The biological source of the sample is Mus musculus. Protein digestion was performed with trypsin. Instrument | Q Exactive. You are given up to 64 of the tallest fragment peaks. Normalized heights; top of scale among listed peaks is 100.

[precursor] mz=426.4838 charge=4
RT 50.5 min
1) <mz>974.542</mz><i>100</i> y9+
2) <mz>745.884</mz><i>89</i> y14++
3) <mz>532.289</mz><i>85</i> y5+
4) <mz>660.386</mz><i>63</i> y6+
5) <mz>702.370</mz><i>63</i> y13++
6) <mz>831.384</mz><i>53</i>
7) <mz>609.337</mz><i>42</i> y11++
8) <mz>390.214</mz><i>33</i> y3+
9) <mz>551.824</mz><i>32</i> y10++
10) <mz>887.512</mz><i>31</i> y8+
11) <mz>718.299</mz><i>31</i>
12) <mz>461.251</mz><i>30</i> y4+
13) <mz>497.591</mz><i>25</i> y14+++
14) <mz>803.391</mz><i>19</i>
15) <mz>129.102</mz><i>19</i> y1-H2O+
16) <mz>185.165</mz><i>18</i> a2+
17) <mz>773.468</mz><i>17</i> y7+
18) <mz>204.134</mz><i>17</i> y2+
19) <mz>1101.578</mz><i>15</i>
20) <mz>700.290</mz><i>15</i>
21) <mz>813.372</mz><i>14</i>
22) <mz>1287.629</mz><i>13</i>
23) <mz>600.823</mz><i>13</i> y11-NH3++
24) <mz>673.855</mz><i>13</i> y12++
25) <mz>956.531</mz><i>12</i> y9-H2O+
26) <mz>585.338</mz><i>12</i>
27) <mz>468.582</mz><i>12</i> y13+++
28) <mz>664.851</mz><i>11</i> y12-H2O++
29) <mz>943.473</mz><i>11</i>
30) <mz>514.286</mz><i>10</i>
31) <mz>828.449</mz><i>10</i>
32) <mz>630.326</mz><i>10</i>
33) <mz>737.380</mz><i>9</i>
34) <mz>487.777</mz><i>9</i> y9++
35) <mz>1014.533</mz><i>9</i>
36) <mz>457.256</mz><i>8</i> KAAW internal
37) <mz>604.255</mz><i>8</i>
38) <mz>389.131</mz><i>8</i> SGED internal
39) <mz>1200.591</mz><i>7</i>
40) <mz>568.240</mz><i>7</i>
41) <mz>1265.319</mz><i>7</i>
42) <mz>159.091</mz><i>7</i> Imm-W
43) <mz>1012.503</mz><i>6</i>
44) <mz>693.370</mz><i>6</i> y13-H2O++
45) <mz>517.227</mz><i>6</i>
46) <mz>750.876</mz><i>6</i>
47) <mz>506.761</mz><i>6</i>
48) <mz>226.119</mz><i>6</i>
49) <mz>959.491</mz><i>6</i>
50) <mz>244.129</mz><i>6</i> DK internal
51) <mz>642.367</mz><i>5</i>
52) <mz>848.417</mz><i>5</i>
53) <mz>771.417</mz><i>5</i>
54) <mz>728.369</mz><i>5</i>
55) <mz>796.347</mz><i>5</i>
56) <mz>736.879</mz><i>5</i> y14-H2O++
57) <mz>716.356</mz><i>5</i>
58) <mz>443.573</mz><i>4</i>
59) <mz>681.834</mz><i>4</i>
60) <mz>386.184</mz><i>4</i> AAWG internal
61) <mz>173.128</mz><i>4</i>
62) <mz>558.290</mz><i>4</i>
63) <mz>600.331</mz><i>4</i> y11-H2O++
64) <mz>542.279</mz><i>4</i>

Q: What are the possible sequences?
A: VLSGEDKSNIKAAWGK (99%)

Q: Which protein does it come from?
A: Hemoglobin subunit alpha (Hba, P01942), residues 2 to 17; it is shared, with other genes numbering 7.

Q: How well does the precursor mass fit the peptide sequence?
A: A theoretical m/z of 426.4835 puts the error at +0.7 ppm.

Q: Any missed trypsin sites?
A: 2 altogether: after K7 and K11.